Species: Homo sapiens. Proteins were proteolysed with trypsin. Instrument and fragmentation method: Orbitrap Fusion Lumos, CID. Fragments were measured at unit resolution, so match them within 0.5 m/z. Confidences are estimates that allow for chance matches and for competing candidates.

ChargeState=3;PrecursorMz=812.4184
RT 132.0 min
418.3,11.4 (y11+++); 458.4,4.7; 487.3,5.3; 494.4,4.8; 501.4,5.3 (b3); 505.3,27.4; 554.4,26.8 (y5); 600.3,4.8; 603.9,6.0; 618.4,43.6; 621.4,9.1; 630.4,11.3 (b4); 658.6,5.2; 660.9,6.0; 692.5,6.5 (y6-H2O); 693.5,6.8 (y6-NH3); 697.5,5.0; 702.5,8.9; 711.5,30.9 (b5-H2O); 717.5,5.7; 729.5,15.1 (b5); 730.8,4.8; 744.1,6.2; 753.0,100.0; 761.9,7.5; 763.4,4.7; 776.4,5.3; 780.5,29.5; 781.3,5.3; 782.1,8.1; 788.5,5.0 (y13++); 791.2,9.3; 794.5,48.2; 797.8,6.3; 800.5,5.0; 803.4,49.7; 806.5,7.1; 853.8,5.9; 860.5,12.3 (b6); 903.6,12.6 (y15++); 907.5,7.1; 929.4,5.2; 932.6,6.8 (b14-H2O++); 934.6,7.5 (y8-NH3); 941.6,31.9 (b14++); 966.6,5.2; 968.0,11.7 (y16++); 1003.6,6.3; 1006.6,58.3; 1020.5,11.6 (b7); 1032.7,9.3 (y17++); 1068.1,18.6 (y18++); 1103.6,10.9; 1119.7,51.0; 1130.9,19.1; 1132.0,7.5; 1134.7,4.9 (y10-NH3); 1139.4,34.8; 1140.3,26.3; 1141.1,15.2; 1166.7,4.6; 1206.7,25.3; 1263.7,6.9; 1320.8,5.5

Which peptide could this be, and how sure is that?
  [TMT6plex]-AAEEVMC[Carbamidomethyl]YTSLQLRPPQGR | 0.99

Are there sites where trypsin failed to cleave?
Count: 0.

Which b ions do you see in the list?
b3, b4, b5, b6, b7 and b14.